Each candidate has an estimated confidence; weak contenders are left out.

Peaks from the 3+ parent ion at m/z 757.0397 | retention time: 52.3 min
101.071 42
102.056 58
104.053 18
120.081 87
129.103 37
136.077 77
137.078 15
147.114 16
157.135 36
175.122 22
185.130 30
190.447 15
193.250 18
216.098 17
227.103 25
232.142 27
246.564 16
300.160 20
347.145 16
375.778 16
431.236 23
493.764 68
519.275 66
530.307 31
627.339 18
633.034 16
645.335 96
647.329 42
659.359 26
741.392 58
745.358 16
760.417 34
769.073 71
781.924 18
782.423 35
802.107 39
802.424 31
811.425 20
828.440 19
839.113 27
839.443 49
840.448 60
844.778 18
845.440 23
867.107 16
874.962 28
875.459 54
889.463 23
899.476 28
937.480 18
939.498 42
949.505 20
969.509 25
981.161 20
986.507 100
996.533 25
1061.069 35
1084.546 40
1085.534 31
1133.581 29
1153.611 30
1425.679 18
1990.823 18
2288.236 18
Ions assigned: y1+ +R at 175.122 | y2+ +G at 232.142 | y5+ +GVM at 519.275 | y6+ +Q at 647.329 | y7+ +L at 760.417 | y8+ +E at 889.463 | y9+ +P at 986.507 | y9++ at 493.764 | y10+ +F at 1133.581 | y12+ +YE at 1425.679 | b3+ +ADL at 300.160 | b7+ at 745.358 | immonium Q at 101.071 | immonium E at 102.056 | immonium M at 104.053 | immonium F at 120.081 | immonium Y at 136.077 | immonium Y M+1 at 137.078
ID: ADLVTNMVYEFPELQGVMGR [very high]
PTMs: none
Elemental formula: C100H157N25O31S2
Calculated monoisotopic mass: 2268.0919 Da
Bonds covered: 11 of 19
Protein match: Glycine--tRNA ligase beta subunit (glyS, A0A1M6A5V4)
Location: 397-416
Residues whose order the peaks leave open: A1-L3, V4-M7, Y9-E10, G16-M18

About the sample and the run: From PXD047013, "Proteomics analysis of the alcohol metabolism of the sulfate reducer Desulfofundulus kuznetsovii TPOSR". Sample organism: Desulfofundulus sp. TPOSR. Digestion of the proteins employed trypsin. Mass spectrometer Orbitrap Exploris 480, fragmentation HCD.